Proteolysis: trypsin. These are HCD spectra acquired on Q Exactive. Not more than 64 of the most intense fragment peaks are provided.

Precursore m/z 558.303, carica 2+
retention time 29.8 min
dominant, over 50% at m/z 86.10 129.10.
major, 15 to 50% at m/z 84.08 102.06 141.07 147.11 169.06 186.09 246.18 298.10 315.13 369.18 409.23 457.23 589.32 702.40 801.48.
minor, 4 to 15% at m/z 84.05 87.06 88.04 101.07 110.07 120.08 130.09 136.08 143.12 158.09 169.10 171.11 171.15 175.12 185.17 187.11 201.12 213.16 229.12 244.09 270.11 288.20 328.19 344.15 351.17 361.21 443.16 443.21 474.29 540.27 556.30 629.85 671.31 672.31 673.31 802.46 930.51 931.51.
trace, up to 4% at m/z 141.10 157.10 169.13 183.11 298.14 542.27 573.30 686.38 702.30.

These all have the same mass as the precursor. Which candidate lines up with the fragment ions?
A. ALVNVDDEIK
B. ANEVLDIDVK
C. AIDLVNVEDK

B, ANEVLDIDVK. Number of matched b and y ions: 1 for A, 10 for B and 1 for C.

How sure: almost certain, 99%
Peak identities: 147.11 = y1+, 246.18 = y2+, 361.21 = y3+, 474.29 = y4+, 589.32 = y5+, 702.40 = y6+, 801.48 = y7+, 930.51 = y8+, 186.09 = b2+, 315.13 = b3+, 129.10 = y1-H2O+, 130.09 = y1-NH3+, 169.06 = b2-NH3+, 298.10 = b3-NH3+, 158.09 = a2+, 185.17 = int VL-CO, 201.12 = int EV-CO, 213.16 = int VL, 229.12 = int EV, 244.09 = int NE, 328.19 = int VLD, 344.15 = int DID, 443.21 = int DIDV, 457.23 = int EVLD, 84.05 = E-H2O immonium, 84.08 = K-NH3 immonium, 86.10 = L/I immonium, 87.06 = N immonium, 88.04 = D immonium, 102.06 = E immonium